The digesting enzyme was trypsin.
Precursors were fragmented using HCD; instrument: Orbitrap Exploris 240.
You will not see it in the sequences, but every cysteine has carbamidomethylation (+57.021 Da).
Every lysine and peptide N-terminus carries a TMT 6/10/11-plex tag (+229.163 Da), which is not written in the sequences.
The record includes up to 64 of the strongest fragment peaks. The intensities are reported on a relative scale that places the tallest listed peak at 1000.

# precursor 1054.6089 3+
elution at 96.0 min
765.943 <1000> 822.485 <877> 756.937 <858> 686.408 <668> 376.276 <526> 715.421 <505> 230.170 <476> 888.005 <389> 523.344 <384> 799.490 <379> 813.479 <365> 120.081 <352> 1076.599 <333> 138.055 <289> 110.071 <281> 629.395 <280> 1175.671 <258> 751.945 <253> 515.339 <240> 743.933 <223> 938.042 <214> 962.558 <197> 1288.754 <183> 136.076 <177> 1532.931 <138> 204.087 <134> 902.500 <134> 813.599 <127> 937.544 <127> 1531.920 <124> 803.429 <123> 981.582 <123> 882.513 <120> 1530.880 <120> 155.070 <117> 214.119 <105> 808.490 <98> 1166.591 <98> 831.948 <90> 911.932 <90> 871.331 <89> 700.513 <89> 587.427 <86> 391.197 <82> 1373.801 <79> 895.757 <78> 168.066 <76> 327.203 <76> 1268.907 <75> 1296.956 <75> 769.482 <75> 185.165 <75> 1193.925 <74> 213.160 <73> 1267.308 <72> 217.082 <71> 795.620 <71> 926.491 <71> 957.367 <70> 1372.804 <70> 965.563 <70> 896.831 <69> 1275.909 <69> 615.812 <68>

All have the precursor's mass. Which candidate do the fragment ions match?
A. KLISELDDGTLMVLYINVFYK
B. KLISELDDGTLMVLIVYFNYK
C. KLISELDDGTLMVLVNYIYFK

KLISELDDGTLMVLVNYIYFK, choice C.

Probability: 0.99
Explained peaks: 120.081 -> imm. F; 136.076 -> imm. Y; 185.165 -> int. VL-CO; 213.160 -> int. VL; 214.119 -> int. VN; 217.082 -> int. SE; 230.170 -> cleaved tag; 327.203 -> int. LVN; 376.276 -> y1; 391.197 -> int. NYI; 515.339 -> b5^2; 523.344 -> y2; 587.427 -> b1; 629.395 -> b7^2; 686.408 -> y3; 700.513 -> b2; 715.421 -> b9^2; 756.937 -> b10-H2O^2; 765.943 -> b10^2; 799.490 -> y4; 813.479 -> b11-H2O^2; 813.599 -> b3; 822.485 -> b11^2; 888.005 -> b12^2; 937.544 -> b13^2; 938.042 -> b13^2 13C; 962.558 -> y5; 1076.599 -> y6; 1175.671 -> y7; 1288.754 -> y8; 1372.804 -> b8; 1373.801 -> b8 13C; 1530.880 -> b10